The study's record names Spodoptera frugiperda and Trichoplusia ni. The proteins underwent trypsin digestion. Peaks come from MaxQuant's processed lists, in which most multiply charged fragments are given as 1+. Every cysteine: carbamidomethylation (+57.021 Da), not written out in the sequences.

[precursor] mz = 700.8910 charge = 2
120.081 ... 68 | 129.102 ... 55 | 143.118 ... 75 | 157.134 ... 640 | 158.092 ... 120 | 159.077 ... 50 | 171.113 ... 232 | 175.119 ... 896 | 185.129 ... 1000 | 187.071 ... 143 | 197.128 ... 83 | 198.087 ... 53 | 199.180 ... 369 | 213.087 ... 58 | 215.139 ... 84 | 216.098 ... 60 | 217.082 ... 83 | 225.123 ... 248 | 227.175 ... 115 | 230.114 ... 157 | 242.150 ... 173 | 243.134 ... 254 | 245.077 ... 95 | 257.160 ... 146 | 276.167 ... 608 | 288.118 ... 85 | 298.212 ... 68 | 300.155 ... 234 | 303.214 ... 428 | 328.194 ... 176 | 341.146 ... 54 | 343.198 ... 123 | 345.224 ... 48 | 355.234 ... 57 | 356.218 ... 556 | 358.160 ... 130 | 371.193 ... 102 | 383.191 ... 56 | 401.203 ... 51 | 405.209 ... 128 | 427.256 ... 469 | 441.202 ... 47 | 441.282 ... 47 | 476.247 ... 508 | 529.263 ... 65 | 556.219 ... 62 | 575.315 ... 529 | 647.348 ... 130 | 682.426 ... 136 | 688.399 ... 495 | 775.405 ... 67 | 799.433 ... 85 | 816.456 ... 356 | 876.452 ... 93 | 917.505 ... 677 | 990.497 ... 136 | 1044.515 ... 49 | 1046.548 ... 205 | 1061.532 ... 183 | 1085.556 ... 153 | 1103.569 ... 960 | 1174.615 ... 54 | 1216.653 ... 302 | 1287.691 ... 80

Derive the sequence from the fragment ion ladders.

For precursor m/z 700.8910 and charge 2+: neutral mass 1399.767 Da.

y ladder from the C-terminus, baseline water + proton = 19.018:
y1 175.119: +156.101 = R
y2 276.167: +101.048 = T
y3 405.209: +129.042 = E
y4 476.247: +71.038 = A
y5 575.315: +99.068 = V
y6 688.399: +113.084 = L/I
y7 816.456: +128.057 = Q
y8 917.505: +101.049 = T
y9 1046.548: +129.043 = E
y10 1103.569: +57.021 = G
y11 1216.653: +113.084 = L/I
y12 1287.691: +71.038 = A
From the last y ion to the whole peptide (MH+): 113.08 = L/I

The b series is read from the N-terminus and starts from a proton (1.007):
b2 185.129: +184.122 = a gap consistent with A + L/I
b3 298.212: +113.083 = L/I
b4 355.234: +57.022 = G

The assignment is LALGETQLVAETR, and calculation gives its mass as 1399.767 Da. The steps do not tell L from I, so the letters chosen there are not shown by the ladders.

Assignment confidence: 99%
Labelled peaks: 143.118 internal LG-CO; 157.134 a(2); 158.092 y(1)-NH3; 159.077 internal GE-CO; 171.113 internal LG; 175.119 y(1); 185.129 b(2); 187.071 internal GE; 230.114 internal TQ; 242.150 internal QL; 276.167 y(2); 288.118 internal GET; 298.212 b(3); 300.155 internal LGE; 343.198 internal TQL; 355.234 b(4); 371.193 internal ALGE; 401.203 internal LGET; 405.209 y(3); 476.247 y(4); 575.315 y(5); 688.399 y(6); 799.433 y(7)-NH3; 816.456 y(7); 917.505 y(8); 1046.548 y(9); 1085.556 y(10)-H2O; 1103.569 y(10); 1216.653 y(11); 1287.691 y(12)